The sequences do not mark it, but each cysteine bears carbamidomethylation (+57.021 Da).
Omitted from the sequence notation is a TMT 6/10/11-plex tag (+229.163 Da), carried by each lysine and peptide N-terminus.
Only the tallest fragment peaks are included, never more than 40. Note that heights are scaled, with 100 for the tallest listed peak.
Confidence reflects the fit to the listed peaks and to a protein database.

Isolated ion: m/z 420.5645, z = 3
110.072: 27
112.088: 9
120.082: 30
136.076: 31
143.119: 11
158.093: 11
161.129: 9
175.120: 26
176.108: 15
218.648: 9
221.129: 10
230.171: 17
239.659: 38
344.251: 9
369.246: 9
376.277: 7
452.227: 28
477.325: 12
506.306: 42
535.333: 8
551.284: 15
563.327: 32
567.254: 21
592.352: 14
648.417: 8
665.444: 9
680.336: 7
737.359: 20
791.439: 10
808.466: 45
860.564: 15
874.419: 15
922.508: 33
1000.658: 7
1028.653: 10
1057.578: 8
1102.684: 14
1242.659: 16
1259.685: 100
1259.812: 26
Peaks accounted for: 175.120: y1; 452.227: y3; 567.254: y4; 680.336: y5; 737.359: y6; 874.419: y7; 808.466: b5; 922.508: b6; 158.093: y1-NH3; 506.306: b2-NH3; 563.327: b3-NH3; 791.439: b5-NH3; 1259.685: prec; 110.072: Imm-H; 112.088: Imm-R-NH3; 136.076: Imm-Y; 230.171: tag ion
Candidate sequences:
#1 RHGLDNYR (confidence 0.99)
Modified residues: only the fixed ones
Elemental formula: C51[13C]4H87N18[15N]O15
Error: -1.3 ppm
Share of listed intensity explained: 60%
Backbone bonds with an ion: 7 of 7
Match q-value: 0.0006

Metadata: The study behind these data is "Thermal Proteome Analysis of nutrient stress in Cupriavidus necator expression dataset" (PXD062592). The specimen is from Cupriavidus necator H16. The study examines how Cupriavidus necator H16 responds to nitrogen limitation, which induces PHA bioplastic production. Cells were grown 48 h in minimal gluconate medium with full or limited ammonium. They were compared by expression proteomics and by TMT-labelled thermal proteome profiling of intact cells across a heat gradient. Sample conditions: strain: H16; material: cells. The proteins had been digested by trypsin. These spectra were measured on Q Exactive. Where isotope peaks gave a fragment's charge, it was converted to its singly charged m/z.